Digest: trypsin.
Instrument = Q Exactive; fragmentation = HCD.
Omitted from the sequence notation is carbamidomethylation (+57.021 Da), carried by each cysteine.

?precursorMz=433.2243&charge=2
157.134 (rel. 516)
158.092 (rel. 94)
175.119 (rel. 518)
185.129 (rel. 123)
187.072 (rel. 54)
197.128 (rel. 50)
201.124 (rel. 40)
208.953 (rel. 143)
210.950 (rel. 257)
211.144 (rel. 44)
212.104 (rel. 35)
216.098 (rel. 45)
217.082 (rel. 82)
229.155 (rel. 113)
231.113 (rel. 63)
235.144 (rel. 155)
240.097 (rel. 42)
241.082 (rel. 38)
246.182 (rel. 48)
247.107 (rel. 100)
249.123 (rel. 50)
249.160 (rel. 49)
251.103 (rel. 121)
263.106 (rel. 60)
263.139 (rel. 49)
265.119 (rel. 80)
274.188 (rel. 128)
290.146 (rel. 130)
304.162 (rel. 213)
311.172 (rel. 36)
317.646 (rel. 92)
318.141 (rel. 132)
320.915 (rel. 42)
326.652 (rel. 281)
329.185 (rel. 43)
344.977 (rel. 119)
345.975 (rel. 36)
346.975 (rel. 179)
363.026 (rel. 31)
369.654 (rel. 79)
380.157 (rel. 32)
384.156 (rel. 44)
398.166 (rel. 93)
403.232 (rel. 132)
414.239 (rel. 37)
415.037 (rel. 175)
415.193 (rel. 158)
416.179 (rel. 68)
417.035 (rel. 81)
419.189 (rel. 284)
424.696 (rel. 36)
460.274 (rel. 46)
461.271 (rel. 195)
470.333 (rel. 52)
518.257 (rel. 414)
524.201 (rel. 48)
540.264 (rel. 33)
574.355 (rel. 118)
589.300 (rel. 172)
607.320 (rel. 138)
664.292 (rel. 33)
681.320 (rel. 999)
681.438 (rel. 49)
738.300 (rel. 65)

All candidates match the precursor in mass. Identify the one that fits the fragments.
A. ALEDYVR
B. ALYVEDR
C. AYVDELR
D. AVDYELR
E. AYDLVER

Best fit: B
b and y ions that find a matching peak: 4 for A, 6 for B, 1 for C, 1 for D and 3 for E.

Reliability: 0.99
Fragment annotation: {"157.134": "a2", "158.092": "y1-NH3", "175.119": "y1", "185.129": "b2", "290.146": "y2", "419.189": "y3", "518.257": "y4", "664.292": "y5-NH3", "681.320": "y5"}